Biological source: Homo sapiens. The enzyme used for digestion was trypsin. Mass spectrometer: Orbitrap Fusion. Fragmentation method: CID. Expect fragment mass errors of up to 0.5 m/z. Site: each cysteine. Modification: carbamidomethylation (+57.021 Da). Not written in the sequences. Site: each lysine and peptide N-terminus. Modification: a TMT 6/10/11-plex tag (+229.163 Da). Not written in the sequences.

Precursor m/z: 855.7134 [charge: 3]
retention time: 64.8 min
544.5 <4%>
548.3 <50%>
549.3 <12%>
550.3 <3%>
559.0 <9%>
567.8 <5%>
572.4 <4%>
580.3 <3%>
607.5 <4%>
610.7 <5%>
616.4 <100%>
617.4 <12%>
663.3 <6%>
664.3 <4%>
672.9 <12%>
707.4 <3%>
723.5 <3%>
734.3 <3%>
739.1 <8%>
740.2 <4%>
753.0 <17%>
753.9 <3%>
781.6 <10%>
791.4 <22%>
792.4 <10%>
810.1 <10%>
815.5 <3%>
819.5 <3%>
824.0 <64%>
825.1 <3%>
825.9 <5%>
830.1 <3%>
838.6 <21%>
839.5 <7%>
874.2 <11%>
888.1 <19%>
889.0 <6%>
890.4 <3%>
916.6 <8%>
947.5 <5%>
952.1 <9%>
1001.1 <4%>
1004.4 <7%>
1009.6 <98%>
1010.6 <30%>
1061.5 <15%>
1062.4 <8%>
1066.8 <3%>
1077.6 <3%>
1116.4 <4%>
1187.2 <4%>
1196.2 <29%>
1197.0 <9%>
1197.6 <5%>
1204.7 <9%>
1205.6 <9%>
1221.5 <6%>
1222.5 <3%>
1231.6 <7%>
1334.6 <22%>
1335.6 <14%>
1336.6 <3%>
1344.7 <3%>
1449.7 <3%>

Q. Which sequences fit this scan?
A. GREPASCEDLCGGGVGADGGGSDR
P(correct): 99%
Other candidates: none close

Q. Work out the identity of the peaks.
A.
- 544.5: a3
- 548.3: y6
- 549.3: y6 M+1
- 559.0: b8^2
- 572.4: b3
- 616.4: b9^2
- 663.3: y7
- 672.9: b10^2
- 723.5: b5-NH3
- 734.3: y8
- 753.0: b11^2
- 781.6: b12^2
- 791.4: y9
- 792.4: y9 M+1
- 810.1: b13^2
- 838.6: b14^2
- 888.1: b15^2
- 890.4: y10
- 916.6: b16^2
- 947.5: y11
- 952.1: b17^2
- 1004.4: y12
- 1009.6: b18^2
- 1061.5: y13
- 1062.4: y13 M+1
- 1066.8: b20^2
- 1116.4: b8
- 1196.2: b23^2
- 1221.5: y14
- 1222.5: y14 M+1
- 1231.6: b9
- 1334.6: y15
- 1335.6: y15 M+1
- 1344.7: b10
- 1449.7: y16

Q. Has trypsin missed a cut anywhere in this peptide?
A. Yes, 1: after R2.

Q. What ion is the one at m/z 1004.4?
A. What appears at m/z 1004.4 is y12, namely the last 12 residues (GGVGADGGGSDR), charge 1+.